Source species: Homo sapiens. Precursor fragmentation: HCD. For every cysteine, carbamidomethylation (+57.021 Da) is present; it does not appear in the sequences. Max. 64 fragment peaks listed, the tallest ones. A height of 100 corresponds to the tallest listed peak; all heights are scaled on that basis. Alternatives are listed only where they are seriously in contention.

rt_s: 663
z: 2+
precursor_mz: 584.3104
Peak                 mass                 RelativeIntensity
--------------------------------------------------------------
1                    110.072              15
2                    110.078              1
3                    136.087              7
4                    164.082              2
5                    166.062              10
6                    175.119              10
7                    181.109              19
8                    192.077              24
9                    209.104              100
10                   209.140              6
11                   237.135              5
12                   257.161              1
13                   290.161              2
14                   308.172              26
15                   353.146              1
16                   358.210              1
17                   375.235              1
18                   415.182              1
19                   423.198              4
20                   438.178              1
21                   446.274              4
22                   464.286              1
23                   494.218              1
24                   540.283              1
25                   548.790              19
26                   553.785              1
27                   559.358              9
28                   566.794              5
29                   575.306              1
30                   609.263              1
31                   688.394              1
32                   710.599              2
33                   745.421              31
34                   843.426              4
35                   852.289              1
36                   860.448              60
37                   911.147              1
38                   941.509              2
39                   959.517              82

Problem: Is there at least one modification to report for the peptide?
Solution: No, nothing to report.

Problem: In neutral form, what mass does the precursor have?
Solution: It is 1166.606 Da, since (m/z − 1.00728) × 2 gives that value.

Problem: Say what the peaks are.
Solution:
175.119 → y1 +R
375.235 → y3 +TV
446.274 → y4 +A
559.358 → y5 +L
688.394 → y6 +E
745.421 → y7 +G
860.448 → y8 +D
959.517 → y9 +V
548.790 → y10^2 +H
209.104 → b2 +AH
308.172 → b3 +V
423.198 → b4 +D
609.263 → b6 +GE
257.161 → y2-17
358.210 → y3-17
843.426 → y8-17
941.509 → y9-18
540.283 → y10-17^2
290.161 → b3-18
181.109 → a2
575.306 → precursor-18^2
209.140 → internal HV-28
237.135 → internal HV
415.182 → internal DGEL
110.072 → immonium H

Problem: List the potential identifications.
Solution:
* AHVDGELATVR (very high, 99%)

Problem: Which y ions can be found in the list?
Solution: y1, y3, y4, y5, y6, y7, y8, y9 and y10.